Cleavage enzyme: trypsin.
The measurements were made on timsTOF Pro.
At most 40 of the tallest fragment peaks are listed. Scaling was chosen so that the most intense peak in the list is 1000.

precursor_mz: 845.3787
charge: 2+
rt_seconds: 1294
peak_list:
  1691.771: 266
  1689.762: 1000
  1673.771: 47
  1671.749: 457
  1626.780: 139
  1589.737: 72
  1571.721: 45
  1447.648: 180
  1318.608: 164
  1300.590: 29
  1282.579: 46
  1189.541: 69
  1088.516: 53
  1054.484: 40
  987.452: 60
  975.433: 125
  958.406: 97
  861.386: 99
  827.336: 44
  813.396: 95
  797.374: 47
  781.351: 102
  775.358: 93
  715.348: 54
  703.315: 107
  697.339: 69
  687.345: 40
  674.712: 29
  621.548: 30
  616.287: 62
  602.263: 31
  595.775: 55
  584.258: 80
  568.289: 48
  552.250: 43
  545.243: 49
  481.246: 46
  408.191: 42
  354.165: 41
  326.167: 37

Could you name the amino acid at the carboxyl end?
It is lysine (K).

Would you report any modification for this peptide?
Yes, namely oxidation on M14.

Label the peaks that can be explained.
- 408.191: y3
- 545.243: y4
- 616.287: y5
- 703.315: y6
- 861.386: y8
- 975.433: y9
- 1088.516: y10
- 1189.541: y11
- 1318.608: y12
- 1447.648: y13
- 602.263: b5
- 715.348: b6
- 987.452: b9
- 1282.579: b12
- 958.406: y9-NH3
- 1300.590: y12-H2O
- 354.165: b3-H2O
- 584.258: b5-H2O
- 697.339: b6-H2O
- 1689.762: parent

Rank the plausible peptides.
ELEETLNSASAHNM[Oxidation]K (99%)